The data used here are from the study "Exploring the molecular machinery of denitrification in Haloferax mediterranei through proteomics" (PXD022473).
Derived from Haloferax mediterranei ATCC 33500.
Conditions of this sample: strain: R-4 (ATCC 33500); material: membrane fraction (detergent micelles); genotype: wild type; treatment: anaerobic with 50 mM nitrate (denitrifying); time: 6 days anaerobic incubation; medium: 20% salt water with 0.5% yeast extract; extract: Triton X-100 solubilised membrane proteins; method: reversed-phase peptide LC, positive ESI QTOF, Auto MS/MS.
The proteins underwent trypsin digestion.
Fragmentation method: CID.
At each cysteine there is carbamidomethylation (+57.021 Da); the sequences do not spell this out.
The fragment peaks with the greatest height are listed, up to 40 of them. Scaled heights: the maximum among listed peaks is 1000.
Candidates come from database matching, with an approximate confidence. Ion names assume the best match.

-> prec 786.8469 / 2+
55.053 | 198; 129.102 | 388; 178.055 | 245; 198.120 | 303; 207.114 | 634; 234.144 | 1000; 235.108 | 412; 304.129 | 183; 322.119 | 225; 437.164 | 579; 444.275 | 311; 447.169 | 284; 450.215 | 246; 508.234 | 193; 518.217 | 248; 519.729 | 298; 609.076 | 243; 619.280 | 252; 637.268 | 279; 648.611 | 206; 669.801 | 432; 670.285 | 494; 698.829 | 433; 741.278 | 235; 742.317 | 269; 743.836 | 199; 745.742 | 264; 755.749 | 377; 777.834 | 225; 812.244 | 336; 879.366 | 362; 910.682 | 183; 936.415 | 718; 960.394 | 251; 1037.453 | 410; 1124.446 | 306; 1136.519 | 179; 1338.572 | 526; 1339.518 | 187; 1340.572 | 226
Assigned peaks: y(2) +SK (234.144), y(4) +TD (450.215), y(6) +EY (742.317), y(8) +GH (936.415), y(9) +T (1037.453), y(10) +V (1136.519), y(12) +SD (1338.572), y(12)(2+) (669.801), b(2) +SF (235.108), b(4) +SD (437.164), b(9) (960.394), b(12) +YTD (1339.518), b(12)(2+) (670.285), y(1)-H2O (129.102), b(3)-H2O (304.129), b(5)-H2O (518.217), b(6)-H2O (619.280), a(2) (207.114), precursor-H2O(2+) (777.834)
Assignment: SFSDVTGHEYTDSK
Conf.: near certain
Explained intensity: 57%; Cleavages seen: 8 of 13; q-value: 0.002; Peptide ends: one end was not made by the enzyme; Order not shown by the fragments: S1-F2, S3-D4, G7-H8, T11-D12, S13-K14